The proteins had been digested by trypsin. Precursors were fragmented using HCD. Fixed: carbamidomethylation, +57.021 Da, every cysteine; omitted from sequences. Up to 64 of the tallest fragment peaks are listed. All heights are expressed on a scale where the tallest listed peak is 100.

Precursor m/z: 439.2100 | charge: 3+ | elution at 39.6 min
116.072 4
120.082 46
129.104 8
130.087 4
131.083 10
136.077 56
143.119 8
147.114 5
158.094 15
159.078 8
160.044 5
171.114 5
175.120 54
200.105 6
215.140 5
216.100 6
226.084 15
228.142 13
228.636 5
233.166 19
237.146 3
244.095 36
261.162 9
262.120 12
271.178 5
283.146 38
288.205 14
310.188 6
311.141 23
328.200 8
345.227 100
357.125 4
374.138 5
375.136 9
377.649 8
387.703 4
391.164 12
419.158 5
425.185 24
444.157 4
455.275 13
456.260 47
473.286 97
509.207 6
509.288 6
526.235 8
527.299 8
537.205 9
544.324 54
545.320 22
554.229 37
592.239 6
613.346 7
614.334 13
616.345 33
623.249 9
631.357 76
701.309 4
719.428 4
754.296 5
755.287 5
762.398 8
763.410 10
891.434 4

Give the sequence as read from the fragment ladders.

Since the precursor at m/z 439.2100 has charge 3+, its neutral mass is 1314.608 Da.

y ladder as read from the C-terminus, with water plus a proton (19.018) as the base:
y1 175.120: +156.102 = R
y2 288.205: +113.085 = L/I
y3 345.227: +57.022 = G
y4 473.286: +128.059 = Q
y5 544.324: +71.038 = A
y6 631.357: +87.033 = S
y7 762.398: +131.041 = M
y8 891.434: +129.036 = E
Delta mass, final y ion to intact peptide (MH+): 424.18 = residues not identified by this step

b series (read from the N-terminus; start 1.007, a proton):
b2 311.141: +310.134 = possibly F + Y (order not shown)
b3 425.185: +114.044 = N
b4 554.229: +129.044 = E

These steps get as far as <gap 310.134>NEMSAQGLR, leaving the gaps open. Leu and Ile weigh the same, so both are written L.

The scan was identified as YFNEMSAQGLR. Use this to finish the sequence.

YF accounts for the 310.134 gap (calc. 310.132).
Calculated mass 1314.603 Da; observed 1314.608 Da.

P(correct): 0.99
Ions assigned:
| m/z | ion |
|---|---|
| 175.12 | y1 |
| 288.21 | y2 |
| 345.23 | y3 |
| 473.29 | y4 |
| 237.15 | y4 2+ |
| 544.32 | y5 |
| 631.36 | y6 |
| 762.40 | y7 |
| 891.43 | y8 |
| 311.14 | b2 |
| 425.19 | b3 |
| 554.23 | b4 |
| 158.09 | y1-NH3 |
| 271.18 | y2-NH3 |
| 328.20 | y3-NH3 |
| 455.28 | y4-H2O |
| 456.26 | y4-NH3 |
| 228.64 | y4-NH3 2+ |
| 527.30 | y5-NH3 |
| 613.35 | y6-H2O |
| 614.33 | y6-NH3 |
| 537.21 | b4-NH3 |
| 754.30 | b6-H2O |
| 283.15 | a2 |
| 526.24 | a4 |
| 131.08 | internal-SA-CO |
| 143.12 | internal-GL-CO |
| 159.08 | internal-SA |
| 171.11 | internal-GL |
| 200.11 | internal-AQ |
| 216.10 | internal-NE-CO |
| 226.08 | internal-NE-H2O |
| 244.10 | internal-NE |
| 262.12 | internal-FN |
| 357.13 | internal-NEM-H2O |
| 375.14 | internal-NEM |
| 391.16 | internal-FNE |
| 120.08 | F immonium |
| 136.08 | Y immonium |